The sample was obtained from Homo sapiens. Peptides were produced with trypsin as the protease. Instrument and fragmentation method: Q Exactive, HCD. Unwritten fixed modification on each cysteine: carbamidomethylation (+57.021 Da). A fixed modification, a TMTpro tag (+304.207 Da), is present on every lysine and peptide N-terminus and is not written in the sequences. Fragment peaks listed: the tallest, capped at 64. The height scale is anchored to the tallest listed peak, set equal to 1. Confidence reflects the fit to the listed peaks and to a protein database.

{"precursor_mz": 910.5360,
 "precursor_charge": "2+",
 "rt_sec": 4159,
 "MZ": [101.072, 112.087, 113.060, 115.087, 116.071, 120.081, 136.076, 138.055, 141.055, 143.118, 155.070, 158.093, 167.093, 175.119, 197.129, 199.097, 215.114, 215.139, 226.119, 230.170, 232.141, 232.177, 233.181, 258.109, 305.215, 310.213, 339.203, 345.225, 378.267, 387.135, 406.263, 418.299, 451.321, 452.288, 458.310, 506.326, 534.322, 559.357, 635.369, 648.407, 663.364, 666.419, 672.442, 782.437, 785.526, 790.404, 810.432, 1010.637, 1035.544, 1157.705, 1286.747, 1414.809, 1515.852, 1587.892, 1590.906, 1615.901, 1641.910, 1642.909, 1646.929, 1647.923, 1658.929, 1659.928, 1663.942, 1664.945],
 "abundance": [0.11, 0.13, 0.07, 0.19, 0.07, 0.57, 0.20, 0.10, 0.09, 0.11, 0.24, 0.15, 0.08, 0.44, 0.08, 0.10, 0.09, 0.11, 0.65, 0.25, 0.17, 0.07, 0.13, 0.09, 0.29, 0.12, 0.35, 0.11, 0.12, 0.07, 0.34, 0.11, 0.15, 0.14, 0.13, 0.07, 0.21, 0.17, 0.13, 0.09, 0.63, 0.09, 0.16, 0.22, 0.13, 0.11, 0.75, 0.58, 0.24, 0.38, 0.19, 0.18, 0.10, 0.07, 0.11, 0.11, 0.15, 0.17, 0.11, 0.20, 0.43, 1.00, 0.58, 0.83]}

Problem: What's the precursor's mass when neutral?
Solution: Result 1819.057 Da; calc: (m/z − 1.00728) × 2.

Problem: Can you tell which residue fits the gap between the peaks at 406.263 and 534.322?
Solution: The gap comes to 128.059. The residue that fits is glutamine (Q), residue mass 128.059.

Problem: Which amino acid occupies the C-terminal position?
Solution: Arginine, R.

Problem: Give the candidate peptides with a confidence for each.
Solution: TQEFPQILTLIGR
Estimated probability: 99%

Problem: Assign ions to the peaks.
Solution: imm Q 101.072, imm R-NH3 112.087, imm F 120.081, y1-NH3 158.093, y1 175.119, int LT-H2O 197.129, y2-NH3 215.114, int LT 215.139, int PQ 226.119, y2 232.141, int QE 258.109, whole tag 305.215, int PQI 339.203, y3 345.225, a1 378.267, b1 406.263, int PQIL 452.288, y4 458.310, a2 506.326, b2 534.322, y5 559.357, a3 635.369, b3 663.364, int PQILTL 666.419, y6 672.442, a4 782.437, y7 785.526, b4 810.432, y9 1010.637, b6 1035.544, y10 1157.705, y11 1286.747, y12 1414.809

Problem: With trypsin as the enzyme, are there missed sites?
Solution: No site was missed.

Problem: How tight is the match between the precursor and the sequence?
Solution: Taking 910.5337 as the calculated m/z, the error equals +2.5 ppm.

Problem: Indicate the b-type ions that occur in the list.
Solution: b1, b2, b3, b4 and b6.